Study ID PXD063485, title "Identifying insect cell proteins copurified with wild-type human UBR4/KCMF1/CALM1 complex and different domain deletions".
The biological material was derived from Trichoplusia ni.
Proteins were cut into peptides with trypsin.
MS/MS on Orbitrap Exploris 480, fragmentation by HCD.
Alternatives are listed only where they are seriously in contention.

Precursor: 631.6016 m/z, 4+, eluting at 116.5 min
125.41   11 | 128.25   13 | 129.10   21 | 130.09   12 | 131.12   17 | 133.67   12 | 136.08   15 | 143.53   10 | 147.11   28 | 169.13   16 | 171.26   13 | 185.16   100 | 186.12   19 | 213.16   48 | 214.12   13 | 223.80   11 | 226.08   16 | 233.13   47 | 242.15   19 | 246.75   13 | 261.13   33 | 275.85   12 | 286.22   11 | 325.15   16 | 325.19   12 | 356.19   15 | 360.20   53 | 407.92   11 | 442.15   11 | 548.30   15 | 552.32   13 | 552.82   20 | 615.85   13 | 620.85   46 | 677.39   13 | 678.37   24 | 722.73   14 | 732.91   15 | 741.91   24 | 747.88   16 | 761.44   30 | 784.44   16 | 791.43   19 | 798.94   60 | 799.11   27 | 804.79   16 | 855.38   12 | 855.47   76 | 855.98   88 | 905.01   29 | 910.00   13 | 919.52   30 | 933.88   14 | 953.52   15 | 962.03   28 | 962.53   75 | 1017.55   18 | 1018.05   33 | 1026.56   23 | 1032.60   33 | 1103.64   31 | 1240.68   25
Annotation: a2 185.16, y15++ isotope 855.98, y15++ 855.47, y14++ 798.94, b3 360.20, b2 213.16, IM[Oxidation]-CO internal 233.13, y11++ 620.85, y9 1032.60, IM[Oxidation] internal 261.13, y18-NH3++ isotope 1018.05, y10 1103.64, y8 919.52, y16++ 905.01, y17++ 962.03, y1 147.11, y11 1240.68, y13++ 741.91, y1-H2O 129.10, LQ internal 242.15, NV-CO internal 186.12, y18-NH3++ 1017.55, y13-H2O++ 732.91, LQN internal 356.19, NV internal 214.12, y12++ 677.39, y10++ 552.32, y1-NH3 130.09
Likeliest peptide: VIM[Oxidation]LQNVINELHAIGNFRNIAK
Probability: 99%
Modifications: oxidation on M3
Calculated monoisotopic mass: 2522.3791 Da
Bond coverage: 13 of 21
From protein: Conserved oligomeric Golgi complex subunit 5 (LOC113493798, A0A7E5VH32)
Species: Trichoplusia ni
Observed mass: 2522.377 Da
Order not shown by the fragments: V1-I2, L4-Q5, G15-A21